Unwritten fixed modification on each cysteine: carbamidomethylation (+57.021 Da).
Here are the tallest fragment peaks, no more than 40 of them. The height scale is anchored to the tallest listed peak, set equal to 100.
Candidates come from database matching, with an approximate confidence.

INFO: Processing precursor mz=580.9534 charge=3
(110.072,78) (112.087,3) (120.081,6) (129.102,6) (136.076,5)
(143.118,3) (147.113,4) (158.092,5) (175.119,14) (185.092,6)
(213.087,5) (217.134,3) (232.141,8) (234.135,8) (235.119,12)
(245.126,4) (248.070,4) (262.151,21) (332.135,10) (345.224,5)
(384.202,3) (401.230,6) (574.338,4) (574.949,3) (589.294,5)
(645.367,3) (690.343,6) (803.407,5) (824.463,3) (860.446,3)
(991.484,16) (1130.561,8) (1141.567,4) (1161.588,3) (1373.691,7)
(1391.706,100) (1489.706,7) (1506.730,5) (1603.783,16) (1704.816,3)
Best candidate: HPDPFRPFASPTESR
Conf.: very high
Alternative assignments: none in contention
Modified residues: none; Elemental formula: C78H113N23O23; Precursor mass error: +0.2 ppm; Explained intensity: 80%; Bonds covered: 7 of 14; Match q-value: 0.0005; Measured neutral mass: 1739.838 Da; Stretches of unproven order: P4-R6, P7-S10, P11-E13
Interpreted peaks:
- 110.07: H immonium
- 112.09: R-17 immonium
- 120.08: F immonium
- 158.09: y(1)-17
- 175.12: y(1)
- 185.09: int(SP)
- 213.09: int(PD)
- 235.12: b(2)
- 245.13: y(2)-17
- 262.15: y(2)
- 332.14: b(3)-18
- 401.23: int(PFR)
- 574.95: precursor-18^3
- 589.29: y(5)
- 991.48: y(9)
- 1130.56: y(10)-17
- 1373.69: y(12)-18
- 1391.71: y(12)
- 1489.71: y(13)-17
- 1506.73: y(13)
- 1603.78: y(14)

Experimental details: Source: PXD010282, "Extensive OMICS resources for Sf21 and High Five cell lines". Species in the dataset: Spodoptera frugiperda and Trichoplusia ni. Sample details: strain: Sf21; material: cells; extract: tryptic peptides, high pH reversed-phase prefractionated; method: MaxQuant Andromeda peak list, HCD FTMS. Proteolysis: trypsin. Fragments with a clear isotope pattern were recalculated as singly charged ions.